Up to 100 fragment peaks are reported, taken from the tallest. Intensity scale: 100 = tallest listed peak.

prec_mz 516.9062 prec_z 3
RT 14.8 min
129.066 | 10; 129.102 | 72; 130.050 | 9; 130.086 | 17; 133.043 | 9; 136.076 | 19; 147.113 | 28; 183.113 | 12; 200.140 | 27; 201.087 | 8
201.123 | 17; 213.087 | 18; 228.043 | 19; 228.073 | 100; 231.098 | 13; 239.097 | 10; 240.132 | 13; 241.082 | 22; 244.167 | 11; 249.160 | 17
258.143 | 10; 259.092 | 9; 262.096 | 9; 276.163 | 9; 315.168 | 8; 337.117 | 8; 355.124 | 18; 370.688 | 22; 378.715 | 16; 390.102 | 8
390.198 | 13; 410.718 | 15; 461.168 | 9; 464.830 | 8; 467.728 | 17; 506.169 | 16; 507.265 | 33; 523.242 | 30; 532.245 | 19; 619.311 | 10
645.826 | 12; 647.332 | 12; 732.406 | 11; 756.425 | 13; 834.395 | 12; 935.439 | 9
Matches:
#1 EENIEDATEKGGEK, 90%
Precursor error: +1.1 ppm; Bonds covered: 6 of 13; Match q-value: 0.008; Protein match: High mobility group nucleosome-binding domain-containing protein 5 (HMGN5, P82970); Protein's organism: Homo sapiens; Neutral mass: 1547.697 Da
Fragment matches: y(1)-18 129.102; y(1)-17 130.086; y(1) 147.113; a(2) 231.098; b(2)-18 241.082; y(2)-18 258.143; b(2) 259.092; y(3)-18 315.168; b(3)-18 355.124; y(4) 390.198; y(9)(2+) 467.728; y(10)-18(2+) 523.242; y(10)(2+) 532.245; y(6) 647.332

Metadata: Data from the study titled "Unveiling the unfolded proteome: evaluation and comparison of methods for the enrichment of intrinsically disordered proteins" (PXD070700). Sample from Homo sapiens. Sample details: strain: MDA-MB-231; material: cells; health: breast adenocarcinoma; medium: DMEM with 10% fetal bovine serum; extract: perchloric acid extraction (5%). Digested with trypsin. Acquisition details: instrument Orbitrap Exploris 240, fragmentation HCD.